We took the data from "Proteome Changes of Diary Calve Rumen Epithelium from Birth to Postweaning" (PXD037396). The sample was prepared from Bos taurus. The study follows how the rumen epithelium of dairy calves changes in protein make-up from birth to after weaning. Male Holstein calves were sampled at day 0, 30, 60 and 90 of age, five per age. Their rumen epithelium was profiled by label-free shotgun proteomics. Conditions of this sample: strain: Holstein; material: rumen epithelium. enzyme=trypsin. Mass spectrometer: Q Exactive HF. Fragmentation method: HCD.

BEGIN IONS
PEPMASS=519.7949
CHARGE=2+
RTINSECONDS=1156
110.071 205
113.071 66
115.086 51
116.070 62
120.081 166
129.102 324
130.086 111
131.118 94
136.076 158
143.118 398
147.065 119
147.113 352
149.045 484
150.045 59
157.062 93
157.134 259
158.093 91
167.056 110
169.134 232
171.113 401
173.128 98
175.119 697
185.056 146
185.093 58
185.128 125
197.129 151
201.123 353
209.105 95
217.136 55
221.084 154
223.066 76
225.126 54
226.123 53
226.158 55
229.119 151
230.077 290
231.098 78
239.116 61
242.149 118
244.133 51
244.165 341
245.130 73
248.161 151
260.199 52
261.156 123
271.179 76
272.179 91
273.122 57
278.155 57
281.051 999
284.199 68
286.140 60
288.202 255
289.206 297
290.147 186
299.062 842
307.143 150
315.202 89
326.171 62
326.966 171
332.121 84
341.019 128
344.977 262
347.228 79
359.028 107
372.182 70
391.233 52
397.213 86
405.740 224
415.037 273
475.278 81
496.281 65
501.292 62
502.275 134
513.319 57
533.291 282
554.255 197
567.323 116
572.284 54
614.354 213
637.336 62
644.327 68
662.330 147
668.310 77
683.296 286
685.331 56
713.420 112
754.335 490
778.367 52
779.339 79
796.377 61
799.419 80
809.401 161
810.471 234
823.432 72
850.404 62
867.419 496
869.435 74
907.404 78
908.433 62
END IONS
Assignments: 147.113 y1; 244.165 y2; 315.202 y3; 614.354 y6; 713.420 y7; 810.471 y8; 405.740 y8^2; 229.119 b2; 326.171 b3; 129.102 y1-H2O; 130.086 y1-NH3; 201.123 a2
Shortlist:
- VEPVEAVAPK 90%
Molecular formula: C47H79N11O15; Theoretical neutral mass: 1037.5757 Da; Precursor mass error: -0.4 ppm; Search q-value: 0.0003; Taxon: Bos taurus; Observed mass: 1037.575 Da; Order not shown by the fragments: V1-E2, E5-V7
Likely interfering peptide: AVLAESYER [z=2] - 171.113 b2; 175.119 y1; 284.199 b3; 554.255 y4; 683.296 y5; 754.335 y6; 867.419 y7